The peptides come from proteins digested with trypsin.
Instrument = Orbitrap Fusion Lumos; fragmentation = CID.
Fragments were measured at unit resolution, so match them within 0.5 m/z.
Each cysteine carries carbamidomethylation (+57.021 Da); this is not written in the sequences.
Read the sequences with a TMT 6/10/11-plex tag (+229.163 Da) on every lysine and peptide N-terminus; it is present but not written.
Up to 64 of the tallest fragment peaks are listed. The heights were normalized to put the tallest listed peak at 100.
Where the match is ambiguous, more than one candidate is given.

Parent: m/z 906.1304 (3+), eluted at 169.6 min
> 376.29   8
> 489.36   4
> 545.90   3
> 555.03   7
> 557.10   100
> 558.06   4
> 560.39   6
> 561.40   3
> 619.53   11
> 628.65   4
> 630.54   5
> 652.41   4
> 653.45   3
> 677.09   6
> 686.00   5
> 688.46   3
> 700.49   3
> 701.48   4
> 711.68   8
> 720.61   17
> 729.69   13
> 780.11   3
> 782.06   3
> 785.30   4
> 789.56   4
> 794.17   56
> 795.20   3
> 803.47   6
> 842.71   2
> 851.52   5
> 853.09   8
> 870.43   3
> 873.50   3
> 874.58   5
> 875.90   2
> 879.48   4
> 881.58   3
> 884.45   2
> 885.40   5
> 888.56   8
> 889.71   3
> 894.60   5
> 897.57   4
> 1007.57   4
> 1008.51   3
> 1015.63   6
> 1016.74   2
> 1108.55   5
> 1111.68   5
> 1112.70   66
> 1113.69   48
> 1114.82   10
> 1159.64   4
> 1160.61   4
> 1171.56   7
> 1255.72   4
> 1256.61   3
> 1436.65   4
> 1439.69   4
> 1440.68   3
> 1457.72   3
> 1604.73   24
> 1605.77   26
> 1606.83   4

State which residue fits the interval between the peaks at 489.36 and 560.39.
The difference is 71.03, which corresponds to alanine (A), residue mass 71.04.

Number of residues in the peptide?
20 residues in total.

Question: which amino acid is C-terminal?
Lysine (K).

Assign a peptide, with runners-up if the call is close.
LMCTGSQTFDSFPPETQALK - 99%

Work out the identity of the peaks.
376.29 -> y1, 489.36 -> y2, 557.10 -> y8^2, 560.39 -> y3, 619.53 -> b9-18^2, 686.00 -> b10^2, 688.46 -> y4, 720.61 -> b11-18^2, 729.69 -> b11^2, 789.56 -> y5, 794.17 -> b12-18^2, 879.48 -> b6, 1007.57 -> b7, 1008.51 -> b7+i, 1015.63 -> y7, 1016.74 -> y7+i, 1108.55 -> b8, 1112.70 -> y8, 1113.69 -> y8+i, 1255.72 -> b9, 1256.61 -> b9+i, 1439.69 -> b11-18, 1457.72 -> b11, 1604.73 -> b12, 1605.77 -> b12+i